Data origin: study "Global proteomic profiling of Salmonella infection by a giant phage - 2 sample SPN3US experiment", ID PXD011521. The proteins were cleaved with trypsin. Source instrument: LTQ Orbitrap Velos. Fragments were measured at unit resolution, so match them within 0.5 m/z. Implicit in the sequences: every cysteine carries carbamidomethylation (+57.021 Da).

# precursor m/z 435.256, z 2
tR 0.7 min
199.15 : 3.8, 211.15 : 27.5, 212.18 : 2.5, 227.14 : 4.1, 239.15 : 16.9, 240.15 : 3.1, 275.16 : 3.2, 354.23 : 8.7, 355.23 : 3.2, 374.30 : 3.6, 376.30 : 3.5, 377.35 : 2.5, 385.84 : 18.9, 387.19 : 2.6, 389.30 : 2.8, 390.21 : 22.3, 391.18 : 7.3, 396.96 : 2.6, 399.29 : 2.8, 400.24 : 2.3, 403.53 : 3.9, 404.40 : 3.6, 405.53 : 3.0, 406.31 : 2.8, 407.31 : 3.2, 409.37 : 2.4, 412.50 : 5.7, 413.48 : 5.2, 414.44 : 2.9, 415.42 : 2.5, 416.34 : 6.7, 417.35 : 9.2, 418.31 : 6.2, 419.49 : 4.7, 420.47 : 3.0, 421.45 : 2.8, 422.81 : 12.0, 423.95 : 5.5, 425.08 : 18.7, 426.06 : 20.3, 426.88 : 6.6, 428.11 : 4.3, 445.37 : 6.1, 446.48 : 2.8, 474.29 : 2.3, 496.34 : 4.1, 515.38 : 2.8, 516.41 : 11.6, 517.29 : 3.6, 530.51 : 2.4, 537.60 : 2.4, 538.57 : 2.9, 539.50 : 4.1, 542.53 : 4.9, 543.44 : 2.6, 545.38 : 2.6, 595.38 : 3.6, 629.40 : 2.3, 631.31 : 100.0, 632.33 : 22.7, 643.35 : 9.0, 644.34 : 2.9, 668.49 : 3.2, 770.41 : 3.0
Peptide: none found
Precursor neutral mass: 868.497 Da